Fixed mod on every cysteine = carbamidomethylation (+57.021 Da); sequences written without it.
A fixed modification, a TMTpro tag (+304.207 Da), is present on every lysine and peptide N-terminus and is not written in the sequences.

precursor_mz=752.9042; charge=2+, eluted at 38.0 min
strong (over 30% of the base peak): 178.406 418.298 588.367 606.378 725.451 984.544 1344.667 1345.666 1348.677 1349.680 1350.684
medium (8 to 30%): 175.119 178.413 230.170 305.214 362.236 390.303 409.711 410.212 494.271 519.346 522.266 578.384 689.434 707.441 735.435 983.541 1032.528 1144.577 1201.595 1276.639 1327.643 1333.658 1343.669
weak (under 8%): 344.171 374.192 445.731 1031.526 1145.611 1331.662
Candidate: GCPGAAAAALWR
Assignment confidence: probable, 90%
Alternatives: none found
Calculated monoisotopic mass: 1503.7941 Da; Precursor error: -0.2 ppm; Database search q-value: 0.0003; Organism: Homo sapiens; Measured neutral mass: 1503.794 Da
Peak labels: b2+ at 522.266, y1+ at 175.119, y10+ at 983.541, a2+ at 494.271, tag ion at 305.214, b1+ at 362.236, b9+ at 1031.526, y2-NH3+ at 344.171

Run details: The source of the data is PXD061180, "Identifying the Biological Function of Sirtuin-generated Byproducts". Sample organism: Homo sapiens. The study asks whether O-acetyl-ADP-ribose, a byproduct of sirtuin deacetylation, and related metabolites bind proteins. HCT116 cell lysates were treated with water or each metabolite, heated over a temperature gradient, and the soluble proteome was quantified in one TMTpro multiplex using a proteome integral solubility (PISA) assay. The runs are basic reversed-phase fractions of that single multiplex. The sample: strain: HCT116; material: cell lysate; extract: soluble fraction after 48-58 °C heat gradient; multiplexed treatments: water control, O-acetyl-ADP-ribose, ADP-ribose, nicotinamide, NAD, AMP (1 mM each). Proteins were subjected to digestion with trypsin. For these measurements the instrument was Orbitrap Fusion Lumos and fragmentation was done by HCD.